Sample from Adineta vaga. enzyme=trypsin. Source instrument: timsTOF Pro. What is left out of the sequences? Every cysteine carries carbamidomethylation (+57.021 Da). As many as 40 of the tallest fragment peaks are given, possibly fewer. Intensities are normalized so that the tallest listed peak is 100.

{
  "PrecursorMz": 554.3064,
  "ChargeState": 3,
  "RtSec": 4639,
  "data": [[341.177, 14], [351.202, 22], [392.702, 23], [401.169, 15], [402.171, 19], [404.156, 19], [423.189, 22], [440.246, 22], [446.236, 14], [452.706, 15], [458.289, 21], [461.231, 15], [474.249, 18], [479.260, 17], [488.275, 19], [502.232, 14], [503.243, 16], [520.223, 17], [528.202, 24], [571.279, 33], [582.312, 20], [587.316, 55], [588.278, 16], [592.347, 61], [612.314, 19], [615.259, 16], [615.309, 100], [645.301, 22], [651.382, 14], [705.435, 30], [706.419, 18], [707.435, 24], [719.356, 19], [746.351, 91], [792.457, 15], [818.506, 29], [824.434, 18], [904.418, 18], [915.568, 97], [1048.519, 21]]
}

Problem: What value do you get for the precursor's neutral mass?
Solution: Applying (m/z − 1.00728) × 3 yields 1659.897 Da.

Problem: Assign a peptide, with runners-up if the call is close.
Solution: ERDTIMPLILQGFK (confidence 99%)

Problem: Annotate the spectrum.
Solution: 351.202 [y3], 458.289 [y8^2], 479.260 [y4], 502.232 [b4], 587.316 [a5], 592.347 [y5], 615.309 [b5], 705.435 [y6], 746.351 [b6], 818.506 [y7], 915.568 [y8]

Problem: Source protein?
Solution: Selenide, water dikinase (EDS130_LOCUS8830, A0A813YBK9, Adineta ricciae), residues 123 to 136; number of other genes with the same peptide: 11.

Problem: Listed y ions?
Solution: y3, y4, y5, y6, y7 and y8.

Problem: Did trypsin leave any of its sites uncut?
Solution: No cut occurred after R2, so the count is 1.

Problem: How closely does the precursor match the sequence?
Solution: m/z calculated: 554.3079. Resulting error: -2.7 ppm.